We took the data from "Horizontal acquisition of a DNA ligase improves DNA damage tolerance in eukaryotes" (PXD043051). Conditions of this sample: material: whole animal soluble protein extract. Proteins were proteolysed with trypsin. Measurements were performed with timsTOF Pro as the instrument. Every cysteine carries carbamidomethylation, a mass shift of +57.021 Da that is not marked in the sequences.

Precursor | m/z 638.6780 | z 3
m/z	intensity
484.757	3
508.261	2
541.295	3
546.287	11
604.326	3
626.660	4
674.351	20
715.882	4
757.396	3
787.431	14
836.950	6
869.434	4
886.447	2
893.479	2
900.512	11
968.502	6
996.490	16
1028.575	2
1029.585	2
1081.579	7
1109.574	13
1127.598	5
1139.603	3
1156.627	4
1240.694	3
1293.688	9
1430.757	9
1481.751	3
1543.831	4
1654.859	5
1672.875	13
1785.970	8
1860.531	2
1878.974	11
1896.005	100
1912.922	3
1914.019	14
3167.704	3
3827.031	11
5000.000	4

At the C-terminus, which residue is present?
Residue: arginine (R).

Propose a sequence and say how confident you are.
QLELQHHQLLQELER
Match confidence: strong

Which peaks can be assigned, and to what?
546.287 -> y4 | 674.351 -> y5 | 787.431 -> y6 | 900.512 -> y7 | 1028.575 -> y8 | 1430.757 -> y11 | 715.882 -> y11^2 | 1543.831 -> y12 | 1672.875 -> y13 | 836.950 -> y13^2 | 1785.970 -> y14 | 893.479 -> y14^2 | 886.447 -> b7 | 1127.598 -> b9 | 1240.694 -> b10 | 1654.859 -> y13-H2O | 869.434 -> b7-NH3 | 996.490 -> b8-H2O | 1109.574 -> b9-H2O | 1914.019 -> parent | 1029.585 -> y8 isotope

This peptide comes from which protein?
Glycerophosphocholine phosphodiesterase GPCPD1 (EDS130_LOCUS3767, A0A814FDZ0, Adineta ricciae), residues 733 to 747.

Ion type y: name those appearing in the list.
y4, y5, y6, y7, y8, y11, y12, y13 and y14.

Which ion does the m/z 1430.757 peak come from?
At m/z 1430.757: y11, corresponding to the last 11 residues (QHHQLLQELER), charge 1+.